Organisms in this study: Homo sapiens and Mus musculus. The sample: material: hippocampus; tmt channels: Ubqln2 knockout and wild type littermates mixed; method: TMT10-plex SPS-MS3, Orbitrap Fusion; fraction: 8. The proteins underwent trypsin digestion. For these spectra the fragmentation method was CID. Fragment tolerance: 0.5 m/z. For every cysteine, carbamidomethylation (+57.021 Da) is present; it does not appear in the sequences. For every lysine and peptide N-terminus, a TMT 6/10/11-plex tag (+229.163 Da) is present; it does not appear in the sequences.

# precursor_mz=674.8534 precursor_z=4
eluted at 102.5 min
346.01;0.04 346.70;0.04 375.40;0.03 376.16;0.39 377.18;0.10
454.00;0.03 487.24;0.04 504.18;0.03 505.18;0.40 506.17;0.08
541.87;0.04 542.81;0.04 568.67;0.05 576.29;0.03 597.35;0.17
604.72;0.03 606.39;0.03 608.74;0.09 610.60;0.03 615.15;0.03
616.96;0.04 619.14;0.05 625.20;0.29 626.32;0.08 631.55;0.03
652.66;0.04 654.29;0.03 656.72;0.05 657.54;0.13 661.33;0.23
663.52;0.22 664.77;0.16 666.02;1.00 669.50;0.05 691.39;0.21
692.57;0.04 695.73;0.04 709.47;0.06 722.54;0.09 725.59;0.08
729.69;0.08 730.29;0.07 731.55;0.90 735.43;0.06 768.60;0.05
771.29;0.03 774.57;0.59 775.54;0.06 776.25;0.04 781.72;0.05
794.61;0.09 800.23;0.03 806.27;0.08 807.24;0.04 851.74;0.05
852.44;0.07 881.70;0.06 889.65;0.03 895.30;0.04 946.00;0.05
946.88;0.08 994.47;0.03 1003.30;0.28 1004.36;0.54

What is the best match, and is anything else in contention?
KQEEATALEEDSTDWEK
Posterior probability: 99%
Not ruled out: n/a

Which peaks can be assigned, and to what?
376.16 (y1+), 377.18 (y1+ 13C), 505.18 (y2+), 506.17 (y2+ 13C), 608.74 (b7++), 691.39 (y3+), 692.57 (y3+ 13C), 729.69 (b9++), 776.25 (y11++), 794.61 (b10++), 806.27 (y4+), 807.24 (y4+ 13C), 946.00 (b13++), 1003.30 (b14++)